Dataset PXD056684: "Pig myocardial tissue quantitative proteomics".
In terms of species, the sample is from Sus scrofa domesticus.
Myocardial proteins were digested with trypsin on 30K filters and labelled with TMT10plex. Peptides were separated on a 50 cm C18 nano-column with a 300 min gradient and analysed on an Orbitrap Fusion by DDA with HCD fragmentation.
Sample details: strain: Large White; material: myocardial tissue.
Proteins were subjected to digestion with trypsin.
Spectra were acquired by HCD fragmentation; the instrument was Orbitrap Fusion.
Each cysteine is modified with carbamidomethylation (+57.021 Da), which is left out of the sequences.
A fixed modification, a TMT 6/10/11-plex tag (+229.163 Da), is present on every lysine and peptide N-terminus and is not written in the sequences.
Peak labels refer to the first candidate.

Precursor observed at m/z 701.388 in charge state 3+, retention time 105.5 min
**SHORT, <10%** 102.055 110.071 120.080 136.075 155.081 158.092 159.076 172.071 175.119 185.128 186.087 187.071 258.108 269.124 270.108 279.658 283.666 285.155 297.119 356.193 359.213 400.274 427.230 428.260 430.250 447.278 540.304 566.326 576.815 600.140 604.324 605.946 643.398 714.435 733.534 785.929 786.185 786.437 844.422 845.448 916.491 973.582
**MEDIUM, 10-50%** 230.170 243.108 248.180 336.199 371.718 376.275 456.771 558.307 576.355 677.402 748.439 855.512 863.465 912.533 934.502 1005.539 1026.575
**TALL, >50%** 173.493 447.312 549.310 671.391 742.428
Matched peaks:
* 376.275 = y1
* 447.312 = y2
* 576.355 = y3
* 677.402 = y4
* 748.439 = y5
* 863.465 = y6
* 934.502 = y7
* 1005.539 = y8
* 359.213 = b1
* 430.250 = b2
* 558.307 = b3
* 671.391 = b4
* 742.428 = b5
* 855.512 = b6
* 912.533 = b7
* 1026.575 = b8
* 845.448 = y6-H2O
* 916.491 = y7-H2O
* 643.398 = a4
* 714.435 = a5
* 158.092 = int(NA-CO)
* 159.076 = int(AD-CO)
* 172.071 = int(GN)
* 185.128 = int(LA)
* 186.087 = int(NA)
* 187.071 = int(AD)
* 243.108 = int(GNA)
* 258.108 = int(AAD)
* 285.155 = int(LGN)
* 356.193 = int(ALGN)
* 102.055 = imm E
* 230.170 = whole tag
Top candidate: EAQLALGNAAADATEAK, confident, 99%
PTMs: only the fixed ones
Elemental formula: C84[13C]8H154N22[15N]2O31
Share of listed intensity explained: 66%
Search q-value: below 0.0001
Order not fixed by the main ion series: none